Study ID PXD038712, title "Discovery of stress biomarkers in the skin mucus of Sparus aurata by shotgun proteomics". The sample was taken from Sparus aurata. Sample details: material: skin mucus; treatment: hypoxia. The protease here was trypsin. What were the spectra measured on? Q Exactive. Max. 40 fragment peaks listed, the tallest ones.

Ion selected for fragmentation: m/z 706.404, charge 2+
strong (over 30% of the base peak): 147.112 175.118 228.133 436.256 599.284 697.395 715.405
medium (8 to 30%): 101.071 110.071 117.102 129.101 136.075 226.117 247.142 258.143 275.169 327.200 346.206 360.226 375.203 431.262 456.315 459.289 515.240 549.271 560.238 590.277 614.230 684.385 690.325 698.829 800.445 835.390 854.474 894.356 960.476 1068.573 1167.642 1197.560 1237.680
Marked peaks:
Imm-Q	101.071
y1	175.118
b2	228.133
b3	327.200
y7²⁺	436.256
b6	697.395
y6	715.405
y7-NH3	854.474
y9-NH3	1068.573
y10-NH3	1167.642
b11	1237.680
Peptide candidates:
1) VQVVDRPTTIQR: 0.90
Modifications: none | Molecular formula: C60H106N20O19 | Theoretical neutral mass: 1410.7943 Da | Source protein: Fatty acid synthase (FASN, A0A671VFH0) | Residues: 374-385 | Observed mass: 1410.793 Da